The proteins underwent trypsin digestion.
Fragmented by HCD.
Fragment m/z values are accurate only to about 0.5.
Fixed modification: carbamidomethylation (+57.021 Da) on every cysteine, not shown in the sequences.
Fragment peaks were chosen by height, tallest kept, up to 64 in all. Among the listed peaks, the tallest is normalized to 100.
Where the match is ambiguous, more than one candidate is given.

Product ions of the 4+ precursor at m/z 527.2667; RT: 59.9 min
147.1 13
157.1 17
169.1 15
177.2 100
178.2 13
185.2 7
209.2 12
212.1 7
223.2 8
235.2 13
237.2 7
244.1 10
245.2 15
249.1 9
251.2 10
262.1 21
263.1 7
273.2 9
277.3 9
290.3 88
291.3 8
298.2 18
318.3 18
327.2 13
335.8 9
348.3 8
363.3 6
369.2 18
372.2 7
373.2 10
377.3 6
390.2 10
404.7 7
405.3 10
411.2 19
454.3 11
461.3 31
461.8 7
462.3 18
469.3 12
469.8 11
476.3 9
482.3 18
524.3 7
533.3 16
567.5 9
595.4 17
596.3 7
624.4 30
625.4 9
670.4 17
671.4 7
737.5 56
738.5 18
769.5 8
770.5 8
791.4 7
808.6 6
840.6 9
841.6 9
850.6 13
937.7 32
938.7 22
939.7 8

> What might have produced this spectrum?
1. LACHLPNDFTPAVHASLDK (prob. 99%)

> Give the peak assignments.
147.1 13 y(1)+
157.1 17 a(2)+
169.1 15 ?
177.2 100 ?
178.2 13 ?
185.2 7 b(2)+
209.2 12 ?
212.1 7 ?
223.2 8 ?
235.2 13 ?
237.2 7 ?
244.1 10 ?
245.2 15 y(2)-NH3+
249.1 9 ?
251.2 10 ?
262.1 21 y(2)+
263.1 7 ?
273.2 9 ?
277.3 9 ?
290.3 88 ?
291.3 8 ?
298.2 18 b(5)++
318.3 18 ?
327.2 13 b(3)-H2O+
335.8 9 y(6)++
348.3 8 ?
363.3 6 ?
369.2 18 ?
372.2 7 ?
373.2 10 ?
377.3 6 ?
390.2 10 ?
404.7 7 ?
405.3 10 ?
411.2 19 ?
454.3 11 a(4)+
461.3 31 b(8)++
461.8 7 ?
462.3 18 y(4)+
469.3 12 y(9)++
469.8 11 ?
476.3 9 ?
482.3 18 b(4)+
524.3 7 ?
533.3 16 y(5)+
567.5 9 ?
595.4 17 b(5)+
596.3 7 b(5)+ isotope
624.4 30 ?
625.4 9 ?
670.4 17 y(6)+
671.4 7 y(6)+ isotope
737.5 56 ?
738.5 18 ?
769.5 8 y(7)+
770.5 8 ?
791.4 7 ?
808.6 6 ?
840.6 9 y(8)+
841.6 9 ?
850.6 13 ?
937.7 32 y(9)+
938.7 22 y(9)+ isotope
939.7 8 ?

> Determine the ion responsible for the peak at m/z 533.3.
The identity of the m/z 533.3 peak is y(5)+: the last 5 residues (ASLDK), charge 1+.

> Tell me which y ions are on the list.
y1, y2, y4, y5, y6, y7, y8 and y9.